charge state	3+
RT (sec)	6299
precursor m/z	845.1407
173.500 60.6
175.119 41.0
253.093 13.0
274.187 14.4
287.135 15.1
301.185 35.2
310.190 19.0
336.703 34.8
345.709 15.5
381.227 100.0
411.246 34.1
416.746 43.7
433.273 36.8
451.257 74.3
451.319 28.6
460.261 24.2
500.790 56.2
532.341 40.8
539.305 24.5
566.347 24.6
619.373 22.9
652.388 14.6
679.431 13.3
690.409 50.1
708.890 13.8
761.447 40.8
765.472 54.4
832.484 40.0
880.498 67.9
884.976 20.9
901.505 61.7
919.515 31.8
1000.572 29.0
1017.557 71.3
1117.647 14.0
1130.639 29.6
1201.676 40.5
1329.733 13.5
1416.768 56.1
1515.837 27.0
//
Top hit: [+304.2071]-QVSAAASVVSQALHDLLQHVR [secure]
PTMs: a TMTpro tag on the N-terminus; Formula: C104[13C]7H186N32[15N]2O33; Matched intensity: 63%; Backbone bonds with an ion: 20 of 20; Source protein: Talin 2 (Tln2, D3ZA84); Location: 771-791; Species: Rattus norvegicus; Observed mass: 2532.400 Da; Order not shown by the fragments: none
Peak annotations: 175.119 [y1], 253.093 [HD internal], 274.187 [y2], 287.135 [SQA internal], 411.246 [y3], 433.273 [b1], 532.341 [b2], 539.305 [y4], 619.373 [b3], 652.388 [y5], 690.409 [b4], 708.890 [y12 2+], 761.447 [b5], 765.472 [y6], 832.484 [b6], 880.498 [y7], 884.976 [b15 2+], 901.505 [b7-H2O], 919.515 [b7], 1000.572 [b8-H2O], 1017.557 [y8], 1117.647 [b9], 1130.639 [y9], 1201.676 [y10], 1329.733 [y11], 1416.768 [y12], 1515.837 [y13]

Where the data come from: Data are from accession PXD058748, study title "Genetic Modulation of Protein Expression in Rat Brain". Organism of origin: Rattus norvegicus. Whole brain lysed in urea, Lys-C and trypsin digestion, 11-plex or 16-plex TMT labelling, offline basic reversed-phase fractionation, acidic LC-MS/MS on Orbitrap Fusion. Protease: trypsin. Measured on Orbitrap Fusion (HCD).